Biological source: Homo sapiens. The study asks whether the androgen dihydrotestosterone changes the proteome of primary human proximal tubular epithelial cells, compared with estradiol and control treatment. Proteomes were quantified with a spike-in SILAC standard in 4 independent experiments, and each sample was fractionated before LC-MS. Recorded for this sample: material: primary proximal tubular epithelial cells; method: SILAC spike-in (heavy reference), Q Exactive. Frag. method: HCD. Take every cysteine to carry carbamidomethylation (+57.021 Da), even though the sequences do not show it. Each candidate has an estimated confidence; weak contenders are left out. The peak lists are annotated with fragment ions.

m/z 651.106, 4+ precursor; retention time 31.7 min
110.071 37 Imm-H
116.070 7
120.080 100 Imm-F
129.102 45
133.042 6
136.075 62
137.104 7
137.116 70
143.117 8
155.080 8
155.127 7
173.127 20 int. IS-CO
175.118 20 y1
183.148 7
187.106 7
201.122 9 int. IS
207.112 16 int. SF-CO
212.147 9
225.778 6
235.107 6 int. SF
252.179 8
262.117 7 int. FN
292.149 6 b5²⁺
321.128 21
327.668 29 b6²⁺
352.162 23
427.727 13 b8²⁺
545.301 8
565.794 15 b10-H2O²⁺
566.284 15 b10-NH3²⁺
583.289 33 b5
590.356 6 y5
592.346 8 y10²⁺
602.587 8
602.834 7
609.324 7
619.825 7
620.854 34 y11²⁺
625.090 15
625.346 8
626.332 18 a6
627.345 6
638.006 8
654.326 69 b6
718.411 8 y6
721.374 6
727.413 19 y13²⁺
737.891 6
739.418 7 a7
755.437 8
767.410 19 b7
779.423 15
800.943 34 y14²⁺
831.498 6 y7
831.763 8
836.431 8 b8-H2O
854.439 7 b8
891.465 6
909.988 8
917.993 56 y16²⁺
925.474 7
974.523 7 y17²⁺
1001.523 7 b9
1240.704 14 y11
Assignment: RPSQNAISFFNVGHSKLQSLSKR
Reliability: firm
Chemical formula: C114H185N37O33
Intensity explained: 60%
Bonds covered: 12 of 22
Protein: Oxysterol-binding protein-related protein 11 (OSBPL11, Q9BXB4)
Measured neutral mass: 2600.395 Da
Stretches of unproven order: R1-N5, N11-V12, H14-K16, S19-K22